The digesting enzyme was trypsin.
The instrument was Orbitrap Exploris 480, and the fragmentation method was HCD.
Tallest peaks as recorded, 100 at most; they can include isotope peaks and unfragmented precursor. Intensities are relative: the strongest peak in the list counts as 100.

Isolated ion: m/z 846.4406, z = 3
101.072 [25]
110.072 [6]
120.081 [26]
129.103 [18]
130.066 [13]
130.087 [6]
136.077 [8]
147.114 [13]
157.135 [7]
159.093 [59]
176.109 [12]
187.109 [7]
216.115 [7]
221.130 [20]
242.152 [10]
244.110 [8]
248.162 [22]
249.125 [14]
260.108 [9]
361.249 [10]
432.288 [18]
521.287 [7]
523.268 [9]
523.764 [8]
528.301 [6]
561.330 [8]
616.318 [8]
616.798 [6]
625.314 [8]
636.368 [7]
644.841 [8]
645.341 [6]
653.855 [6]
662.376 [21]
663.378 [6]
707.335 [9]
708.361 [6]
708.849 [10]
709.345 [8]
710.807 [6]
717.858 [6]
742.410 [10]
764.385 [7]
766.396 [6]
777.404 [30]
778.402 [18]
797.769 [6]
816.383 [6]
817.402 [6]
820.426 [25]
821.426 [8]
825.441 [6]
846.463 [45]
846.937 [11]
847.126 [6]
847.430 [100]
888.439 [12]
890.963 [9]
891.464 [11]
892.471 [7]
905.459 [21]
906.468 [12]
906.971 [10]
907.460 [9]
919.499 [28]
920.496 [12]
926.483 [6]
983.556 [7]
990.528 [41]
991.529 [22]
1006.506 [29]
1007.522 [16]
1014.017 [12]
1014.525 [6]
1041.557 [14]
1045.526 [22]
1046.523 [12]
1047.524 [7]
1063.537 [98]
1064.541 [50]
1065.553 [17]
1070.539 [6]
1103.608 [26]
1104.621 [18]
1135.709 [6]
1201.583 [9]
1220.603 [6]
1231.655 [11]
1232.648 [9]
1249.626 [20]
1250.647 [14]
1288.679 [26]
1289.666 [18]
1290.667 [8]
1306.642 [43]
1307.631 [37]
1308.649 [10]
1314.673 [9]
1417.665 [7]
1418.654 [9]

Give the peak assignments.
147.11 -> y1 +K, 248.16 -> y2 +T, 361.25 -> y3 +L, 432.29 -> y4 +A, 561.33 -> y5 +E, 662.38 -> y6 +T, 777.40 -> y7 +D, 905.46 -> y8 +Q, 1006.51 -> y9 +T, 1063.54 -> y10 +G, 1249.63 -> y11 +W, 625.31 -> y11++, 1306.64 -> y12 +G, 717.86 -> y13++ +Q, 249.13 -> b2 +FT, 707.34 -> b6, 820.43 -> b7 +I, 919.50 -> b8 +V, 990.53 -> b9 +A, 1103.61 -> b10 +L, 1231.66 -> b11 +Q, 1288.68 -> b12 +G, 644.84 -> b12++, 766.40 -> b14++ +WG, 129.10 -> y1-H2O, 130.09 -> y1-NH3, 888.44 -> y8-NH3, 1045.53 -> y10-H2O, 523.27 -> y10-H2O++, 616.80 -> y11-NH3++, 1417.67 -> y13-NH3, 708.85 -> y13-H2O++, 221.13 -> a2, 216.12 -> GW-CO internal, 242.15 -> LQ internal, 244.11 -> GW internal, 101.07 -> imm Q, 120.08 -> imm F, 159.09 -> imm W, 645.34 -> b12++ M+1, 663.38 -> y6 M+1, 709.35 -> y13-H2O++ M+1, 778.40 -> y7 M+1, 821.43 -> b7 M+1, 906.47 -> y8 M+1, 920.50 -> b8 M+1, 991.53 -> b9 M+1, 1046.52 -> y10-H2O M+1, 1047.52 -> y10-H2O M+2, 1064.54 -> y10 M+1, 1065.55 -> y10 M+2, 1104.62 -> b10 M+1, 1232.65 -> b11 M+1

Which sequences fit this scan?
- FTSQDKIVALQGWGTQDTEALTK, firm, 99%